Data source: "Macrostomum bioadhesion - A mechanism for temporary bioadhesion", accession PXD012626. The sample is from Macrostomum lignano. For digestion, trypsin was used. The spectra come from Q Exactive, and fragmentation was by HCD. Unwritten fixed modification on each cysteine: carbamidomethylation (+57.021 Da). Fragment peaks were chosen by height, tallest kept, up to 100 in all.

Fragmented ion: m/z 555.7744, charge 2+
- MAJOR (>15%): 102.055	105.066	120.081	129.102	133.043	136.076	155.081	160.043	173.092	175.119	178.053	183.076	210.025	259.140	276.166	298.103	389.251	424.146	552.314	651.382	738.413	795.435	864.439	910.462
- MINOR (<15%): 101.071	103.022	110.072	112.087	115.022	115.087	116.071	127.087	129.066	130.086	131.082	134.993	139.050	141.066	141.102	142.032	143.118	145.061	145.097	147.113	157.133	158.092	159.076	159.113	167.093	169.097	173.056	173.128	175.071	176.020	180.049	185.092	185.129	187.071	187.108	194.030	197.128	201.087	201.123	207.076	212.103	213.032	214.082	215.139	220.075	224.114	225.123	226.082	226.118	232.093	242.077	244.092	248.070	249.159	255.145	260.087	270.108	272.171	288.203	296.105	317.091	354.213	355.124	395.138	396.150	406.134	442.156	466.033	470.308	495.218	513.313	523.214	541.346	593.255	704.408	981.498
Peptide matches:
- EADGSVYITR (confidence 0.99)
Modifications: none
Chemical formula: C47H75N13O18
Calculated monoisotopic mass: 1109.5353 Da
Precursor mass error: -0.9 ppm
Bond coverage: 9 of 9
Stretches of unproven order: none
Explained peaks: 175.119 y(1) | 276.166 y(2) | 389.251 y(3) | 552.314 y(4) | 651.382 y(5) | 738.413 y(6) | 795.435 y(7) | 910.462 y(8) | 981.498 y(9) | 201.087 b(2) | 158.092 y(1)-NH3 | 259.140 y(2)-NH3 | 183.076 b(2)-H2O | 298.103 b(3)-H2O | 355.124 b(4)-H2O | 442.156 b(5)-H2O | 102.055 a(1) | 173.092 a(2) | 145.061 internal GS | 159.076 internal AD-CO | 159.113 internal SV-CO | 169.097 internal SV-H2O | 173.056 internal DG | 187.071 internal AD | 187.108 internal SV | 197.128 internal IT-H2O | 215.139 internal IT | 242.077 internal DGS-H2O | 244.092 internal ADG | 260.087 internal DGS | 112.087 imm. R-NH3 | 136.076 imm. Y